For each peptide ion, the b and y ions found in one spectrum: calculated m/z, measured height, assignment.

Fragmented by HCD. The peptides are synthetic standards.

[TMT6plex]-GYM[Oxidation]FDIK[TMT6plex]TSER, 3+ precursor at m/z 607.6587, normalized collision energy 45
175.119	100	y1
287.192	49	b1
304.162	12	y2
391.194	25	y3
425.253	7	y5^2
450.255	59	b2
481.795	54	y6^2
492.241	19	y4
539.309	6	y7^2
597.290	8	b3
612.843	9	y8^2
759.407	2	b9^2
849.499	6	y5
962.583	8	y6
1077.610	6	y7
1224.679	5	y8
1371.714	5	y9

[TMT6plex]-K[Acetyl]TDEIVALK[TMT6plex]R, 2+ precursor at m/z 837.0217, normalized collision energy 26
175.119	44	y1
400.276	61	b1
501.323	22	b2
529.350	49	y7^2
616.350	100	b3
645.461	11	y3
716.498	16	y4
745.393	30	b4
749.966	36	b9^2
858.477	24	b5
928.651	15	y6
957.545	15	b6
1028.583	8	b7
1057.693	66	y7
1141.667	11	b8
1172.720	16	y8
1273.768	54	y9
1498.925	14	b9

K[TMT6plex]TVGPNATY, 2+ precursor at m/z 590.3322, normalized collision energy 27
182.081	20	y1
283.129	48	y2
308.205	1	b4^2
354.166	4	y3
356.731	2	b5^2
413.753	14	b6^2
449.271	100	b7^2
459.313	38	b2
499.795	62	b8^2
558.381	87	b3
565.262	16	y5
615.403	65	b4
622.283	20	y6
712.456	1	b5
721.352	6	y7
826.498	33	b6
897.536	55	b7
998.583	3	b8

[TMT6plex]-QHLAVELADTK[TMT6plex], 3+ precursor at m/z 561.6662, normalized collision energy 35
248.147	13	b2^2
304.690	48	b3^2
340.208	100	b4^2
358.229	5	b1
376.276	15	y1
389.742	39	b5^2
454.264	81	b6^2
477.323	45	y2
495.288	40	b2
510.806	12	b7^2
546.324	1	b8^2
592.350	42	y3
603.838	2	b9^2
608.372	12	b3
663.387	43	y4
679.409	17	b4
776.472	14	y5
778.477	7	b5
905.514	7	y6
907.520	8	b6
1004.583	2	y7